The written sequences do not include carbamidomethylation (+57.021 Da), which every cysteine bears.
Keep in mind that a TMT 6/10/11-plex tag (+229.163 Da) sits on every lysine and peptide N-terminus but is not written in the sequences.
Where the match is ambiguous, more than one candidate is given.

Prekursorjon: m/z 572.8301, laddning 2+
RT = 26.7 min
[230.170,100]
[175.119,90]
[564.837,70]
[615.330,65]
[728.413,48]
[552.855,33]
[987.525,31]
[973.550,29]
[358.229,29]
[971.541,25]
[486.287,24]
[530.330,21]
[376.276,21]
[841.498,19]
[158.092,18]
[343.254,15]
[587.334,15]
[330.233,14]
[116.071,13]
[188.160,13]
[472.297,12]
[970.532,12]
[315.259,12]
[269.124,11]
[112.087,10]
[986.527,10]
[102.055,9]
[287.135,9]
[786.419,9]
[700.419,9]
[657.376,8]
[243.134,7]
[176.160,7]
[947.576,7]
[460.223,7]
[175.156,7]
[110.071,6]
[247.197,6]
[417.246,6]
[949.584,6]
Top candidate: QQELLER (confident)
Mods: only the fixed ones
Error: +0.5 ppm
Matched intensity: 58%
Backbone bonds with an ion: 6 of 6
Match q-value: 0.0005
Source protein: Pericentrin (Pcnt, P48725)
Position in protein: 1086-1092
Protein's organism: Mus musculus
Precursor neutral mass: 1143.646 Da
Order not shown by the fragments: none
Identified fragments:
m/z 175.119: y1+
m/z 417.246: y3+
m/z 530.330: y4+
m/z 358.229: b1+
m/z 486.287: b2+
m/z 615.330: b3+
m/z 728.413: b4+
m/z 841.498: b5+
m/z 970.532: b6+
m/z 158.092: y1-NH3+
m/z 287.135: y2-NH3+
m/z 330.233: a1+
m/z 587.334: a3+
m/z 700.419: a4+
m/z 243.134: int(EL)
m/z 102.055: E immonium
m/z 112.087: R-NH3 immonium
m/z 230.170: whole tag

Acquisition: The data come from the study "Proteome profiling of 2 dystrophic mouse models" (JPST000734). The biological source of the sample is Mus musculus. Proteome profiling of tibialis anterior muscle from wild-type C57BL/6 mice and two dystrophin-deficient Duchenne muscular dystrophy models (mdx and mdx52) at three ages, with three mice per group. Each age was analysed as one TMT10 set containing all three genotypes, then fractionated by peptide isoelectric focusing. Sample details: strain: C57BL/6 background; material: tibialis anterior muscle; health: mixed: healthy and Duchenne muscular dystrophy models; multiplexed genotypes: wild type, mdx, mdx52 (3 mice each); fraction: IEF fraction 52. Proteolysis was carried out with trypsin. Instrument: Q Exactive; fragmentation: HCD.